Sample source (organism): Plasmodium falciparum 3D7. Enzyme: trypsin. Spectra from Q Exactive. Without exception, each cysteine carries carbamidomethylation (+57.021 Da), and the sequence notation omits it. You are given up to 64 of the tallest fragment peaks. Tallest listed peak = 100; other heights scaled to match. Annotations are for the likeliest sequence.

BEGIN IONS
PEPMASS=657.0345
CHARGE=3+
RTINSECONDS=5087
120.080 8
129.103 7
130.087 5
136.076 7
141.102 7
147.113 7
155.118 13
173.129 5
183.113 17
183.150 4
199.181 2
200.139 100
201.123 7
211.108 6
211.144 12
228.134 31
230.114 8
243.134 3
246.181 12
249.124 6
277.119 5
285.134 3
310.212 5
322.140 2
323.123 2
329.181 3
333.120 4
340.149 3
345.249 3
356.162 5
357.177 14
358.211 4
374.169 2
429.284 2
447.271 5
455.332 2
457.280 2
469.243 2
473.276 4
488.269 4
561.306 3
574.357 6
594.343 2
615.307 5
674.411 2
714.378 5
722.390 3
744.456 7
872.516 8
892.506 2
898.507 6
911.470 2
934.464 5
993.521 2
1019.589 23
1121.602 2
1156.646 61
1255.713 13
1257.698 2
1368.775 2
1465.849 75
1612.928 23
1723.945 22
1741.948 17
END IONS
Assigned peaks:
120.080  F immonium
129.103  y1-H2O
130.087  y1-NH3
147.113  y1
173.129  y3²⁺
183.113  VT-H2O internal
183.150  PL-CO internal
200.139  a2
201.123  VT internal
211.108  b2-NH3
211.144  PL internal
228.134  b2
230.114  TQ internal
243.134  IE internal
246.181  y2
249.124  EF-CO internal
277.119  EF internal
285.134  HF internal
310.212  PLV internal
329.181  a3
340.149  b3-NH3
345.249  y3
356.162  EFP-H2O internal
357.177  b3
358.211  FPL internal
374.169  EFP internal
447.271  PLVH internal
457.280  FPLV internal
574.357  y5
594.343  PLVHF internal
714.378  b6
744.456  y7
872.516  y8
1019.589  y9
1156.646  y10
1255.713  y11
1465.849  y13
1612.928  y14
1741.948  y15
Sequence: NIEFPLVHFQAVTQVVK
ID confidence: 0.99
Mass error: -0.8 ppm; Matched intensity: 83%; Backbone bonds with an ion: 12 of 16; Protein match: Vesicle-associated membrane protein, putative (PF3D7_1439800, Q8IL71); Order not fixed by the main ion series: N1-I2, P5-L6, A11-V12, T13-Q14